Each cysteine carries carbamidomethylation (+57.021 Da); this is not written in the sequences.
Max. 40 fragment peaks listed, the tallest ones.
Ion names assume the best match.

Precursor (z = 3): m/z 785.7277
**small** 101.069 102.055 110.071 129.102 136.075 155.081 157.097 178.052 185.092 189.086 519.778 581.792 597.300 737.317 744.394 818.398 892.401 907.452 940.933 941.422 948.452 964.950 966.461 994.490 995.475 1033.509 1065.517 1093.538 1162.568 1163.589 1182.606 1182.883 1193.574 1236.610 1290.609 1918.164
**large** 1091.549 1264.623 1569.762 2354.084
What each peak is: y8 = 744.394, y9 = 907.452, y10 = 994.490, y11 = 1091.549, y12 = 1162.568, y12++ = 581.792, b2 = 189.086, b9 = 966.461, b10 = 1065.517, b11 = 1193.574, b11++ = 597.300, b12 = 1264.623, b9-H2O = 948.452, internal PS-CO = 157.097, internal PS = 185.092, imm. Q = 101.069, imm. Y = 136.075
Proposed peptide: STNYRSLGSVQAPSYGARPVSSA [90%]
PTMs: none; Molecular formula: C100H159N31O35; Protein: Keratin, type I cytoskeletal 18 (KRT18, P05783); Species: Homo sapiens; Neutral mass: 2354.161 Da; Order not fixed by the main ion series: S1-T2, N3-S9, G16-A23

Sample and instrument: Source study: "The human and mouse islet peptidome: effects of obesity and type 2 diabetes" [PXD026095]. Species in the dataset: Homo sapiens and Mus musculus. The workflow contained no protease digestion step. Data were collected on Q Exactive.